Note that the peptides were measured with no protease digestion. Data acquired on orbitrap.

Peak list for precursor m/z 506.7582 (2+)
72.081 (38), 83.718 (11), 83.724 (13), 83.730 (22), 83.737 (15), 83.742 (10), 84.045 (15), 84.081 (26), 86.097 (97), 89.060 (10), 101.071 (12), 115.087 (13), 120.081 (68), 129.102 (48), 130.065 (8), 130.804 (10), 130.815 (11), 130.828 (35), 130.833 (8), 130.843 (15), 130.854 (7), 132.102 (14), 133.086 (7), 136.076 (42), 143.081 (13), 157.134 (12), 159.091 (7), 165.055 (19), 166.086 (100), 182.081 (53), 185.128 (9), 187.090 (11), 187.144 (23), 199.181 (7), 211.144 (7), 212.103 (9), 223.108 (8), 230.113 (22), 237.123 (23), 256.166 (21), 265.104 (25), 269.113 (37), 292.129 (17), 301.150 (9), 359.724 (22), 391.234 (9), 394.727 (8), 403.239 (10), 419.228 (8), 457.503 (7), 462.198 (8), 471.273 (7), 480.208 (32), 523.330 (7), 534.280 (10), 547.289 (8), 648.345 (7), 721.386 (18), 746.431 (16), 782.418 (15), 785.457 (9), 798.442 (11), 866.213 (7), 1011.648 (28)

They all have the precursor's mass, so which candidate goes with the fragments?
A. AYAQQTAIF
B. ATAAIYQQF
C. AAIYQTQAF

AAIYQTQAF, option C. b and y ions that find a matching peak: 1 for A, 1 for B and 6 for C.

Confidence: 0.99
Identified fragments: [(166.086, "y1"), (86.097, "imm L/I"), (120.081, "imm F"), (136.076, "imm Y"), (237.123, "y2"), (256.166, "b3"), (84.045, "imm Q-NH3"), (143.081, "b2"), (115.087, "a2"), (101.071, "imm Q"), (391.234, "a4"), (301.150, "int(TQA)"), (419.228, "b4"), (547.289, "b5")]